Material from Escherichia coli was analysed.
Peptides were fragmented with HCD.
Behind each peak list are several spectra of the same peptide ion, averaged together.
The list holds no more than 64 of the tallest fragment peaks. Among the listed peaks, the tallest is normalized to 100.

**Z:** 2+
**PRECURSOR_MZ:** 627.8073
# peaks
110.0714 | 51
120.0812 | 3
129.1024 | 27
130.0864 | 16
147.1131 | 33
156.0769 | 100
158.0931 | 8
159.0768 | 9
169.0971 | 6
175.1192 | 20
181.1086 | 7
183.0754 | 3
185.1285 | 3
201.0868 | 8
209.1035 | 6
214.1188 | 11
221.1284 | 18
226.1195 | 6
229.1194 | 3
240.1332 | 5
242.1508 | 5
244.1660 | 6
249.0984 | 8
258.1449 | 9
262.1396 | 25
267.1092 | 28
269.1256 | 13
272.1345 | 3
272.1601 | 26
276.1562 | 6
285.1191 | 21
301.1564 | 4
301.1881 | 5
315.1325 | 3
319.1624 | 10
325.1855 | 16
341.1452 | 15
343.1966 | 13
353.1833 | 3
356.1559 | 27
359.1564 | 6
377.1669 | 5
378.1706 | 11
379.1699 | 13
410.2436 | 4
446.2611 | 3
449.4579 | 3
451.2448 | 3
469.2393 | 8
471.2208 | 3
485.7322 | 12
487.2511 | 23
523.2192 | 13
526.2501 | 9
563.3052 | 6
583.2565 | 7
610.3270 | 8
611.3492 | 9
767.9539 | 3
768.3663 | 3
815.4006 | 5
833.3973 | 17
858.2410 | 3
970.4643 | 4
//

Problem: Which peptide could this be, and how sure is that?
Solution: VNAHGTSTPAGDK
How sure: 0.99

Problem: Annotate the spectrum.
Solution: {"110.0714": "H immonium", "129.1024": "y(1)-H2O", "130.0864": "y(1)-NH3", "147.1131": "y(1)", "214.1188": "b(2)", "226.1195": "PAG internal", "262.1396": "y(2)", "301.1564": "y(3)-H2O", "319.1624": "y(3)", "341.1452": "PAGD internal", "469.2393": "y(5)-H2O", "485.7322": "y(10) 2+", "487.2511": "y(5)", "768.3663": "b(8)", "815.4006": "y(9)-H2O", "833.3973": "y(9)", "970.4643": "y(10)"}

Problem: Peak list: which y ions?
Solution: y1, y2, y3, y5, y9 and y10.

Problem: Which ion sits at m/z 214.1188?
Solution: The peak at m/z 214.1188 is the ion b(2), which here means the first 2 residues (VN), charge 1+.

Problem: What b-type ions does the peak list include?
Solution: b2 and b8.

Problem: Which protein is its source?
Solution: 3-oxoacyl-[acyl-carrier-protein] synthase 2 (fabF, P0AAI5), residues 301 to 313.